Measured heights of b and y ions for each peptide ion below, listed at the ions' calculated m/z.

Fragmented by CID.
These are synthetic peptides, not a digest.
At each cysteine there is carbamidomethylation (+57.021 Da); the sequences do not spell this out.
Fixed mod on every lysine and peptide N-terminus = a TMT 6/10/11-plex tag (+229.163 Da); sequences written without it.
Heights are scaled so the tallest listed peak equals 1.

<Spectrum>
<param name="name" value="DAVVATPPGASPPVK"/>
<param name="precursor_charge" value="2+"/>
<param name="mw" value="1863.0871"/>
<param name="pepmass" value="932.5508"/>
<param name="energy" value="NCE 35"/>
<productMz>345.197 376.276 539.827 572.397 756.482 786.456 827.519 883.509 884.540 981.593 1037.583 1078.646 1108.620 1179.693 1195.652 1250.731 1349.799 1448.867 1488.826 1519.905</productMz>
<rel_int>0.03 0.03 0.05 0.05 0.15 0.82 0.03 0.02 0.14 0.19 0.01 1.00 0.06 0.30 0.11 0.23 0.14 0.02 0.02 0.03</rel_int>
<assignment>"b1" "y1" "y9++" "y3" "y5" "b6" "y6" "b7" "y7" "y8" "b9" "y9" "b10" "y10" "b11" "y11" "y12" "y13" "b14" "y14"</assignment>
</Spectrum>

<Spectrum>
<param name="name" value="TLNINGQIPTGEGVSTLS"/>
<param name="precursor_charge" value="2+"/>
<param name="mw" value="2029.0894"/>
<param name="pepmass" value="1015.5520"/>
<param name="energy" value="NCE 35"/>
<productMz>407.214 444.302 558.345 563.304 671.429 749.368 785.472 842.493 947.468 970.552 1060.552 1083.636 1245.632 1281.736 1338.758 1359.675 1467.800 1586.802 1623.890</productMz>
<rel_int>0.02 0.01 0.02 0.01 0.04 0.03 0.05 0.04 0.78 0.13 0.09 1.00 0.03 0.05 0.01 0.02 0.05 0.01 0.05</rel_int>
<assignment>"y4" "b2" "b3" "y6" "b4" "y8" "b5" "b6" "y10" "b7" "y11" "b8" "y13" "b10" "b11" "y14" "b12" "y16" "b14"</assignment>
</Spectrum>

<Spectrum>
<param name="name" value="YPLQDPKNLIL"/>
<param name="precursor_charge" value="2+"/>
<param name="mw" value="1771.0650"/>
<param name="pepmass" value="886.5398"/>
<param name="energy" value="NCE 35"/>
<productMz>393.234 490.286 603.370 641.900 650.887 690.427 707.908 731.429 764.450 820.992 829.571 846.456 926.624 1041.651 1169.709 1282.793 1379.846</productMz>
<rel_int>0.25 0.01 0.05 0.03 0.04 0.07 0.11 0.06 0.42 0.54 0.14 0.97 1.00 0.06 0.03 0.02 0.34</rel_int>
<assignment>"b1" "b2" "b3" "y9++" "b7++" "y10++" "b8++" "b4" "b9++" "b10++" "y5" "b5" "y6" "y7" "y8" "y9" "y10"</assignment>
</Spectrum>

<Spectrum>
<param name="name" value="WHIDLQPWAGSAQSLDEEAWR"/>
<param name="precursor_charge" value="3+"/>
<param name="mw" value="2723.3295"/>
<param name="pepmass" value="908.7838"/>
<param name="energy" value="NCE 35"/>
<productMz>361.198 391.213 416.250 432.235 447.755 503.235 511.785 553.308 560.311 561.278 567.265 602.783 653.351 666.393 674.810 688.869 690.321 710.329 717.380 760.896 781.419 796.415 803.368 805.348 851.895 860.444 894.503 918.432 960.502 972.466 1005.464 1018.015 1022.562 1082.537 1086.521 1133.522 1147.058 1182.577 1204.559 1275.616 1291.591 1305.694 1348.613 1376.731 1419.650 1433.753 1591.822 1605.729 1702.782</productMz>
<rel_int>0.03 0.11 0.02 0.05 0.06 0.05 0.31 0.06 0.08 0.07 0.01 0.01 0.11 0.07 0.02 0.51 0.18 0.03 0.13 0.12 0.11 0.06 0.01 0.26 1.00 0.39 0.10 0.13 0.06 0.01 0.34 0.14 0.99 0.11 0.01 0.21 0.17 0.18 0.14 0.14 0.09 0.04 0.30 0.04 0.12 0.01 0.01 0.02 0.08</rel_int>
<assignment>"y2" "b4++" "b1" "y3" "b5++" "y8++" "b6++" "b2" "b7++" "y4" "y9++" "y10++" "b8++" "b3" "y12++" "b9++" "y5" "y13++" "b10++" "b11++" "b4" "b12++" "y14++" "y6" "y15++" "b13++" "b5" "y7" "b15++" "y17++" "y8" "b16++" "b6" "b17++" "y19++" "y9" "b18++" "b19++" "y10" "b20++" "y11" "b8" "y12" "b9" "y13" "b10" "b12" "y14" "y15"</assignment>
</Spectrum>

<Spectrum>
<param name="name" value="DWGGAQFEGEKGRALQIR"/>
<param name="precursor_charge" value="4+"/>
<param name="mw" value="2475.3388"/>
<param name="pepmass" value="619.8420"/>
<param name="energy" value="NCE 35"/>
<productMz>175.119 345.197 390.926 407.256 416.262 452.947 529.346 531.276 544.984 585.885 587.670 588.298 600.383 611.349 626.328 630.357 645.319 649.364 650.407 678.917 711.390 716.357 730.388 743.439 768.083 813.505 816.973 832.428 844.415 881.002 916.521 945.031 973.542 974.508 991.484 1066.582 1095.079 1120.526 1306.590</productMz>
<rel_int>0.02 0.19 0.34 0.02 0.03 0.68 0.07 0.05 0.17 0.10 0.07 0.20 0.20 0.05 0.14 0.05 0.41 0.12 0.08 0.22 1.00 0.31 0.81 0.14 0.86 0.02 0.24 0.03 0.29 0.07 0.03 0.03 0.08 0.03 0.05 0.02 0.03 0.10 0.03</rel_int>
<assignment>"y1" "b1" "y8+++" "y7++" "y3" "y10+++" "y4" "b2" "y12+++" "y8++" "y13+++" "b3" "y5" "y14+++" "b13+++" "y15+++" "b4" "y16+++" "y9++" "y10++" "y17+++" "b5" "b16+++" "y11++" "b17+++" "y7" "y12++" "b11++" "b6" "y13++" "y14++" "y15++" "y16++" "b14++" "b7" "y17++" "b16++" "b8" "b10"</assignment>
</Spectrum>

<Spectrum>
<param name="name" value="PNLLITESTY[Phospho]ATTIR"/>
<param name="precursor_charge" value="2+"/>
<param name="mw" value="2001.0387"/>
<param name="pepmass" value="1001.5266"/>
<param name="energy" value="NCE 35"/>
<productMz>288.203 389.251 441.266 453.210 490.298 496.726 554.350 561.336 611.771 667.434 668.313 724.855 780.518 781.397 804.365 838.419 881.566 905.413 992.445 1010.608 1097.640 1121.487 1198.688 1222.535 1335.619 1441.718 1448.703 1512.755 1561.787 1613.802 1675.830 1714.850 1827.934</productMz>
<rel_int>0.01 0.03 0.15 0.02 0.09 0.01 0.33 0.07 0.02 0.54 0.13 0.05 0.56 0.14 0.11 0.08 0.20 0.14 1.00 0.21 0.14 0.05 0.12 0.45 0.29 0.08 0.19 0.10 0.07 0.03 0.05 0.03 0.10</rel_int>
<assignment>"y2" "y3" "b2" "y7++" "y4" "y8++" "b3" "y5" "y10++" "b4" "y11++" "y12++" "b5" "y13++" "y6" "y14++" "b6" "y7" "y8" "b7" "b8" "y9" "b9" "y10" "y11" "b10" "y12" "b11" "y13" "b12" "y14" "b13" "b14"</assignment>
</Spectrum>

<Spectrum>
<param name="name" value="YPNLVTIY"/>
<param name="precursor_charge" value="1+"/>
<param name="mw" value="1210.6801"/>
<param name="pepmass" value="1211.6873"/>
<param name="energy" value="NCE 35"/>
<productMz>393.234 396.213 490.286 604.329 717.413 816.482 819.461 917.529 1030.613</productMz>
<rel_int>0.12 0.01 0.02 0.11 0.40 0.74 0.12 0.70 1.00</rel_int>
<assignment>"b1" "y3" "b2" "b3" "b4" "b5" "y7" "b6" "b7"</assignment>
</Spectrum>

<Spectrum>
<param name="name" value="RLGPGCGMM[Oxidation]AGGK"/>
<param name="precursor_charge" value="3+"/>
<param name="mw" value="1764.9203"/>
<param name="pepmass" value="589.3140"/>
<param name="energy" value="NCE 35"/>
<productMz>193.639 217.152 245.663 250.181 278.692 281.182 327.218 354.699 355.729 376.276 386.271 420.219 433.297 435.745 448.730 464.255 490.319 499.355 528.746 529.775 556.377 557.256 561.356 603.293 605.783 634.293 638.812 653.430 667.322 690.835 695.833 708.391 710.451 839.432 870.482 896.453 927.503 1058.544</productMz>
<rel_int>0.02 0.02 0.01 0.01 0.02 0.02 0.03 0.04 0.08 0.20 0.09 0.03 0.29 0.15 0.02 0.22 1.00 0.07 0.14 0.55 0.19 0.52 0.99 0.36 0.11 0.13 0.18 0.03 0.13 0.06 0.05 0.22 0.06 0.03 0.02 0.05 0.07 0.08</rel_int>
<assignment>"b1++" "y2++" "y3++" "b2++" "b3++" "y4++" "b4++" "y5++" "b5++" "y1" "b1" "y6++" "y2" "b6++" "y7++" "b7++" "y3" "b2" "y8++" "b8++" "b3" "y9++" "y4" "b9++" "y10++" "y11++" "b10++" "b4" "b11++" "y12++" "b12++" "y5" "b5" "y6" "b6" "y7" "b7" "b8"</assignment>
</Spectrum>